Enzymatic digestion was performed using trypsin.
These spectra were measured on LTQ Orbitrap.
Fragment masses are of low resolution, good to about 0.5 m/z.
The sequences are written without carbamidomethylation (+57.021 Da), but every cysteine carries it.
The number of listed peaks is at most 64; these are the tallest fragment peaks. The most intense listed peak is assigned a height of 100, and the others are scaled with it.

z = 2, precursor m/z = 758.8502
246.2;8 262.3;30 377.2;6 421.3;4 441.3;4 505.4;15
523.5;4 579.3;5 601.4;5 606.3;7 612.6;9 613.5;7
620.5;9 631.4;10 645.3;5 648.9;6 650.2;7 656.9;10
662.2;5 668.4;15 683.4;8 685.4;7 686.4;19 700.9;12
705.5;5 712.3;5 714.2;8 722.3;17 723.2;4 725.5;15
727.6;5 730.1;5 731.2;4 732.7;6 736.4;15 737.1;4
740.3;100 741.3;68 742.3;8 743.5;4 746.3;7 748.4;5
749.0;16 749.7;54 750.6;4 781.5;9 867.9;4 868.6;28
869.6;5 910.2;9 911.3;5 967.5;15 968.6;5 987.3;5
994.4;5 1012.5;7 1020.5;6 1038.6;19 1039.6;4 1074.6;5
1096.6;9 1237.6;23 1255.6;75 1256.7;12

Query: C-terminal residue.
That is arginine (R).

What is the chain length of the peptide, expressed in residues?
Residues: 13.

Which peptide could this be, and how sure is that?
FGTDEVTFDKDSR
Conf.: very high
Also possible: none in contention

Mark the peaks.
mz,ion
262.3,y2
377.2,y3
505.4,y4
620.5,y5
868.6,y7
967.5,y8
1096.6,y9
606.3,y10++
656.9,y11++
685.4,y12++
421.3,b4
1012.5,b9
1255.6,b11
631.4,b6-H2O
1237.6,b11-H2O
749.7,parent-H2O++
869.6,y7 iso1
968.6,y8 iso1
1256.7,b11 iso1

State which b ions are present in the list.
b4, b9 and b11.

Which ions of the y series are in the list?
y2, y3, y4, y5, y7, y8, y9, y10, y11 and y12.

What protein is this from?
Ribosomal RNA-processing protein 17 (RRP17, Q04031), residues 24 to 36.